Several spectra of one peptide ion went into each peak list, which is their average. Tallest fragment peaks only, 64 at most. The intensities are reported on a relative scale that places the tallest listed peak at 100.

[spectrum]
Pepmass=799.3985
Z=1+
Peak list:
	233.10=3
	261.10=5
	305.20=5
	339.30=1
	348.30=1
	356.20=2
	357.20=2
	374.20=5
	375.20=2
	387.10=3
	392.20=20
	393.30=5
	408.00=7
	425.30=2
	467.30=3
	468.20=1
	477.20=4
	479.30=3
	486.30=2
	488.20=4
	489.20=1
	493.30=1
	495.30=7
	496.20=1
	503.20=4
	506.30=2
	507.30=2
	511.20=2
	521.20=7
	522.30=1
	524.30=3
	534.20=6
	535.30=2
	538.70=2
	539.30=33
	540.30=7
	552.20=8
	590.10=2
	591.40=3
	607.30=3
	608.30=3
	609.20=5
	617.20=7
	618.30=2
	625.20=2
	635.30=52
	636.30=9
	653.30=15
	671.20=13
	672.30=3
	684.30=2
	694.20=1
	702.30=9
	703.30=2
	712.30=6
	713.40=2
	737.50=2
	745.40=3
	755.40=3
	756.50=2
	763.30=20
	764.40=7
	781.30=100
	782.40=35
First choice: PYFSGTK
Probability: 0.99
Mods: none; Formula: C38H54N8O11; Protein: Glycerol kinase (glpK, P0A6F3); Location: 135-141; Order not shown by the fragments: S4-T6
Assignments: 233.10: a2, 392.20: y4, 393.30: y4 M+1, 539.30: y5, 540.30: y5 M+1, 635.30: b6-H2O, 636.30: b6-H2O M+1, 653.30: b6, 702.30: y6, 703.30: y6 M+1, 781.30: precursor-H2O

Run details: Species of origin: Escherichia coli. Which fragmentation method? CID. Fragment tolerance: 0.5 m/z.